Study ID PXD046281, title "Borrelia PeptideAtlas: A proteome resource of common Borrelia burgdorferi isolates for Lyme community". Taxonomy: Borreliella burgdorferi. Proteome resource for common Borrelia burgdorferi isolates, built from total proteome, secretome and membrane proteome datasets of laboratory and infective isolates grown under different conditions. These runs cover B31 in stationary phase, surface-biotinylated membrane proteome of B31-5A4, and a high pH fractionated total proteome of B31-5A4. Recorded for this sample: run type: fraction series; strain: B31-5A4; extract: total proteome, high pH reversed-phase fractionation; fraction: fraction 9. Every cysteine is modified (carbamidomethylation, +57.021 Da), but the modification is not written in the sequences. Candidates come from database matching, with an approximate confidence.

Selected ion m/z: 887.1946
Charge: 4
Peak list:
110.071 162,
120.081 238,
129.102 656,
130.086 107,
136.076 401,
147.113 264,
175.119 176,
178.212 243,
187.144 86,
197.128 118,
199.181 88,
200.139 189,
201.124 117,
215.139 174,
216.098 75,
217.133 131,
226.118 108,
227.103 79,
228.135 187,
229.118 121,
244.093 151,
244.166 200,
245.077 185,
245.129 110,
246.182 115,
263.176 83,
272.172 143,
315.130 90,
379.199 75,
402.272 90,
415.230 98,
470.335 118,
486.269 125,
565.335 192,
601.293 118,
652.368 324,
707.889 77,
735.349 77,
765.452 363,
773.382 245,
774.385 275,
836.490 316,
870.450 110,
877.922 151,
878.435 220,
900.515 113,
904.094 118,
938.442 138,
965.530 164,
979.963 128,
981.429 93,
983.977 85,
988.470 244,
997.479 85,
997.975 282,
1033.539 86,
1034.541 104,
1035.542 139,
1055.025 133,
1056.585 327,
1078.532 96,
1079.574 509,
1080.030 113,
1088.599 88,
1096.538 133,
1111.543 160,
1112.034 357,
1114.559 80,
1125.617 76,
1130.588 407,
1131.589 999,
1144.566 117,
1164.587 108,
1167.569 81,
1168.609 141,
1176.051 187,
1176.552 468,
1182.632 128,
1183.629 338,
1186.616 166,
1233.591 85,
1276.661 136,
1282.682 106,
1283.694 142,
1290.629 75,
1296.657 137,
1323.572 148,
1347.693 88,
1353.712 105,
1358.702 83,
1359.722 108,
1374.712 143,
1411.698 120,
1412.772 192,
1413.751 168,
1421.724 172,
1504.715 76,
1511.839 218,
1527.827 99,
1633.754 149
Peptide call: no reliable match
Observed mass: 3544.749 Da